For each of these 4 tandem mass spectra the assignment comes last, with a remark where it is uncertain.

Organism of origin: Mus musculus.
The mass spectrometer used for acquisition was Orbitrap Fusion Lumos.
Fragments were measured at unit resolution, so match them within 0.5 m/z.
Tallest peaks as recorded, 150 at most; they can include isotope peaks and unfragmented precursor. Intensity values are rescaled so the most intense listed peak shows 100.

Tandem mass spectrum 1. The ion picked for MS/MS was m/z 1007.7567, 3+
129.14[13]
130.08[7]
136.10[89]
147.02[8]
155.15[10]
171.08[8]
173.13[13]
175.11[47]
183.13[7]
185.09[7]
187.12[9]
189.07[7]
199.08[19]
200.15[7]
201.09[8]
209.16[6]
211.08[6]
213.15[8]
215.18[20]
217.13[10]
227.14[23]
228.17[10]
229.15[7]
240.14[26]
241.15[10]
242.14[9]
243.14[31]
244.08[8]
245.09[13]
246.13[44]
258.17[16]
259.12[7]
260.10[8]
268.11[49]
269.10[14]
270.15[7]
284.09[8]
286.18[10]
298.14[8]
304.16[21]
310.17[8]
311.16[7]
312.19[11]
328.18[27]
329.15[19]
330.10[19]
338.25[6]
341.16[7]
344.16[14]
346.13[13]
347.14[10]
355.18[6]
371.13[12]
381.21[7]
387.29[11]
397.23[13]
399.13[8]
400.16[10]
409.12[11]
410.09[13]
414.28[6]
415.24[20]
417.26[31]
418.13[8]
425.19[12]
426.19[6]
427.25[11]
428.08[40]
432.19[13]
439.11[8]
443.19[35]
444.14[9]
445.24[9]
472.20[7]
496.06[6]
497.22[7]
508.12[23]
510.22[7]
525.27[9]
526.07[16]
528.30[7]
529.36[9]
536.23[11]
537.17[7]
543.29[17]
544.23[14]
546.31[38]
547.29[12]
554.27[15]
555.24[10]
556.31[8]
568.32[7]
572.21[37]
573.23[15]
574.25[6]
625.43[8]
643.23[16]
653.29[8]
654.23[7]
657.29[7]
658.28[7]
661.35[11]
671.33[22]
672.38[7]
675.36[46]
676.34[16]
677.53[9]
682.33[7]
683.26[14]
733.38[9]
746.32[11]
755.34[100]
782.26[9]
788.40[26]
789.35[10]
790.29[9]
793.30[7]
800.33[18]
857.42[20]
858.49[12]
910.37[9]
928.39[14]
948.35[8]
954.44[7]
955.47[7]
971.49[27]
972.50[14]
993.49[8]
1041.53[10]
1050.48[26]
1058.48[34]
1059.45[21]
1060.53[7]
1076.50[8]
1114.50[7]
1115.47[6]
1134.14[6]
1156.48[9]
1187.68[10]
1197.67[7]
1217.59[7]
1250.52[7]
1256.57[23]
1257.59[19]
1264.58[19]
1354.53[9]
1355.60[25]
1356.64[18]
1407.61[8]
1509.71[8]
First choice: ATLEQPETDEVEQVS[Phospho]ESNS[Phospho]IEELER (confidence 0.70) / ATLEQPET[Phospho]DEVEQVSESNS[Phospho]IEELER (confidence 0.15) / ATLEQPETDEVEQVS[Phospho]ES[Phospho]NSIEELER (confidence 0.10)
These differ only in where the modification sits.
Protein's organism: Mus musculus
Observed mass: 3020.248 Da
Ion assignments, taking the likeliest candidate: 268.11 = b3-H2O+, 175.11 = y1+, 675.36 = y5+, 546.31 = y4+, 1058.48 = y9-H3PO4+, 417.26 = y3+, 971.49 = y8-H3PO4+, 788.40 = y6+, 304.16 = y2+, 1059.45 = y9-H3PO4+ isotope, 415.24 = b4+, 857.42 = y7-H3PO4+, 543.29 = b5+, 676.34 = y5+ isotope, 643.23 = y10++, 258.17 = a3+, 972.50 = y8-H3PO4+ isotope, 173.13 = b2+, 397.23 = b4-H2O+, 547.29 = y4+ isotope, 858.49 = y7-H3PO4+ isotope, 286.18 = b3+, 789.35 = y6+ isotope, 525.27 = b5-H2O+, 1156.48 = y9+, 1354.53 = y11-H3PO4+, 1076.50 = y17++, 418.13 = y3+ isotope, 528.30 = y4-H2O+, 657.29 = y5-H2O+, 955.47 = y7+, 1114.50 = b10+, 954.44 = y15++, 209.16 = y3++, 338.25 = y5++

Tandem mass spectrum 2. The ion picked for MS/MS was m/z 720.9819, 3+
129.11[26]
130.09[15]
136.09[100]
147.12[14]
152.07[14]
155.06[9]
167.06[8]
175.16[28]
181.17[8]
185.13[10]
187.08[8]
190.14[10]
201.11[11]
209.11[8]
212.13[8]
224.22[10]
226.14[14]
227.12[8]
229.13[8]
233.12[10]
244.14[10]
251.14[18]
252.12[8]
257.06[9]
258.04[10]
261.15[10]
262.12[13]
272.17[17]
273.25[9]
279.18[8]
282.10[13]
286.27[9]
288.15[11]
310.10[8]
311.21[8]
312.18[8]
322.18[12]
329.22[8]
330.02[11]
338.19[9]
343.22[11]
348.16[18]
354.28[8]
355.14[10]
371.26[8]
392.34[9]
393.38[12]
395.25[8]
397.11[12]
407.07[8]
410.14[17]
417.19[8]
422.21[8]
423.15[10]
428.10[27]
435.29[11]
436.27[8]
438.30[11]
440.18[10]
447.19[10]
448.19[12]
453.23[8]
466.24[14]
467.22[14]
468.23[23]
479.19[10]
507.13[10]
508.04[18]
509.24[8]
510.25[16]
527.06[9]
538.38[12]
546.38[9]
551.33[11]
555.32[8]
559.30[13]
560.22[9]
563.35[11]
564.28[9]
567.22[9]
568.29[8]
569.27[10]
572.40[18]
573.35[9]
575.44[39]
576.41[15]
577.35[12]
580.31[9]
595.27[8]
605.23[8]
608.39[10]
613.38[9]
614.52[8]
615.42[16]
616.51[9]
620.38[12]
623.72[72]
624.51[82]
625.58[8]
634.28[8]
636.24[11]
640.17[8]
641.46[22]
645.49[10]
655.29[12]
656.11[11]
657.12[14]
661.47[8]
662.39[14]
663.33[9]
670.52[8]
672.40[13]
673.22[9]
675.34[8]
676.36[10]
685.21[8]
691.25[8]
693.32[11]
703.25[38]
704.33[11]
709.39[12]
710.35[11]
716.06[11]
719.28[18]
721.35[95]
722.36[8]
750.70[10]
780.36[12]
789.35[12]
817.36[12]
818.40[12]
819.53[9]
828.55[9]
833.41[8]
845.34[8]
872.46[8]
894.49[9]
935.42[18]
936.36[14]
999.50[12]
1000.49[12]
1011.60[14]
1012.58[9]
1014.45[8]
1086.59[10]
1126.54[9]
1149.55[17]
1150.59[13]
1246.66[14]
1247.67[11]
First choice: T[Phospho]PTDS[Phospho]PGVPPSANAHHLFR (confidence 0.85) / TPT[Phospho]DS[Phospho]PGVPPSANAHHLFR (confidence 0.10)
These differ only in where the modification sits.
Calculated mass: 2159.9191 Da
Mass error: +2.2 ppm
Protein's organism: Mus musculus
Observed mass: 2159.924 Da
Ion assignments, taking the likeliest candidate: 623.72 = y11++, 575.44 = y10++, 175.16 = y1+, 251.14 = a2+, 572.40 = y4+, 1149.55 = y10+, 1246.66 = y11+, 1150.59 = y10+ isotope, 817.36 = b8-H3PO4+, 709.39 = y5+, 322.18 = y2+, 780.36 = y6+, 1247.67 = y11+ isotope, 435.29 = y3+, 750.70 = y14++, 527.06 = y9++, 894.49 = y7+, 573.35 = y4+ isotope, 181.17 = b2-H3PO4+, 279.18 = b2+

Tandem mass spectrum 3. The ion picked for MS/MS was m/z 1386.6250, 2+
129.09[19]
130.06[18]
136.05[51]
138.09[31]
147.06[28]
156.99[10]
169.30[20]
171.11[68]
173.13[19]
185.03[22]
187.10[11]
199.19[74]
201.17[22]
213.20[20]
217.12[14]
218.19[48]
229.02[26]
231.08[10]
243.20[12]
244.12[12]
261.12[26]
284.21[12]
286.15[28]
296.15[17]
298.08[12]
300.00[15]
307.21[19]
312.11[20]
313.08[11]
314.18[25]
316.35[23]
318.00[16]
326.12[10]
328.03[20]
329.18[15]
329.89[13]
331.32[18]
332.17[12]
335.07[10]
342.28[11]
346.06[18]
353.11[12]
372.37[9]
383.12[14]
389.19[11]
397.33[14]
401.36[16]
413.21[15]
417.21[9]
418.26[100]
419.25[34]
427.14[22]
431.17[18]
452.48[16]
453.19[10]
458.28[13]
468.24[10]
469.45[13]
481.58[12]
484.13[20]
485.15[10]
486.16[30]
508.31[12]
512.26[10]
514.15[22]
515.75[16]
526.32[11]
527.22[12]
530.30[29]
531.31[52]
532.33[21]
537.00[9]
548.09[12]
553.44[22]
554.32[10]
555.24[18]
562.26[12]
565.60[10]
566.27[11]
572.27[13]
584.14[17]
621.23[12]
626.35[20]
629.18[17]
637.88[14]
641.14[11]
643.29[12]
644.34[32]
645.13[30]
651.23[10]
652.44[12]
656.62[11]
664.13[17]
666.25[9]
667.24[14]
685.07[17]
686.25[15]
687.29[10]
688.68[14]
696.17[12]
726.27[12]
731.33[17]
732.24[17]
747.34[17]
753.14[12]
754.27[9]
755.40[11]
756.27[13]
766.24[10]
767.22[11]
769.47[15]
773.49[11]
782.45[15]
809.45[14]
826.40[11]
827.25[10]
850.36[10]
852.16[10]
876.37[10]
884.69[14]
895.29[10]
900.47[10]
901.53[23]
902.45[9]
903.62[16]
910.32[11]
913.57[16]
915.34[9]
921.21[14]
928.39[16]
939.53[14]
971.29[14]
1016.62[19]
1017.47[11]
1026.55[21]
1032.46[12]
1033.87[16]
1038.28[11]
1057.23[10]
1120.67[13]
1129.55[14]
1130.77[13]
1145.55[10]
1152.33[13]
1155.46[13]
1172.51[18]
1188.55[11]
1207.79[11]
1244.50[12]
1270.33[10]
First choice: VVIDSDTEDSGS[Phospho]DENLDQELLSLAK (confidence 0.40) / VVIDSDTEDS[Phospho]GSDENLDQELLSLAK (confidence 0.25) / VVIDSDT[Phospho]EDSGSDENLDQELLSLAK (confidence 0.20) / VVIDS[Phospho]DTEDSGSDENLDQELLSLAK (confidence 0.10)
These differ only in where the modification sits.
Protein's organism: Mus musculus
Observed mass: 2771.235 Da
Ion assignments, taking the likeliest candidate: 418.26 = y4+, 199.19 = b2+, 171.11 = a2+, 531.31 = y5+, 218.19 = y2+, 419.25 = y4+ isotope, 644.34 = y6+, 147.06 = y1+, 901.53 = y8+, 514.15 = b5+, 427.14 = b4+, 532.33 = y5+ isotope, 312.11 = b3+, 1016.62 = y9+, 129.09 = y1-H2O+, 331.32 = y3+, 629.18 = b6+, 1129.55 = y10+, 284.21 = a3+, 1017.47 = y9+ isotope, 773.49 = y7+, 902.45 = y8+ isotope

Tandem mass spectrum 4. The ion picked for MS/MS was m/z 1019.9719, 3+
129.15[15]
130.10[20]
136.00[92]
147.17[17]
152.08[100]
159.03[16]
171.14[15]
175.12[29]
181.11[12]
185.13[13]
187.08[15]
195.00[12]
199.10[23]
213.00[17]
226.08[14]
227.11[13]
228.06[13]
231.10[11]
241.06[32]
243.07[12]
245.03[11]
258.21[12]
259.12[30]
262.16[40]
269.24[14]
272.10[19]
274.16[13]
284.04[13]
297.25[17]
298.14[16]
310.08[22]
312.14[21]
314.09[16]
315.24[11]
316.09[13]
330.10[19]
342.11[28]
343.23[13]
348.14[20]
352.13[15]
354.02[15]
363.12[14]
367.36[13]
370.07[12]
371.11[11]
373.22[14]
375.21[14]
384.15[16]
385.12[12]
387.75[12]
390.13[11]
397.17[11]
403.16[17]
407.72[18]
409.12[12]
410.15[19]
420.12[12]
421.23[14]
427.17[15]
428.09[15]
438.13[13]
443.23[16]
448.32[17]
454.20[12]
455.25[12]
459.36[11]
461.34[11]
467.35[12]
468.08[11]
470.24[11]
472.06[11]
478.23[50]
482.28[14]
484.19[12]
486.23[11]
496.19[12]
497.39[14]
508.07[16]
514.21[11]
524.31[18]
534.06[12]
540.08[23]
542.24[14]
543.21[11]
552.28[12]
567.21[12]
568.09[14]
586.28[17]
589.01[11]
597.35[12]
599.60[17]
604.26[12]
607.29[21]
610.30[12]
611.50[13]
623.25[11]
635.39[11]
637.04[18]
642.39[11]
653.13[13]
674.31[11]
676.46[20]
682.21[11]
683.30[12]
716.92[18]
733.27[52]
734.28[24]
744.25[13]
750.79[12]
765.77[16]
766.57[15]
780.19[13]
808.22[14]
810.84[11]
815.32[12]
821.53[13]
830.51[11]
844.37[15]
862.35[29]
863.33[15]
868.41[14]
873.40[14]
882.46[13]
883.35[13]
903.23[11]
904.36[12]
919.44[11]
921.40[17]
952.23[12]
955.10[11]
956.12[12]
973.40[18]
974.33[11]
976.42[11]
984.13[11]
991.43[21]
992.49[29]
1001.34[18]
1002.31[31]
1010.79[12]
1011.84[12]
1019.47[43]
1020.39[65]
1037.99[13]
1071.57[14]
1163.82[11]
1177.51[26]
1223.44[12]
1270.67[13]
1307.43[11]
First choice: no peptide assigned
Observed mass: 3056.894 Da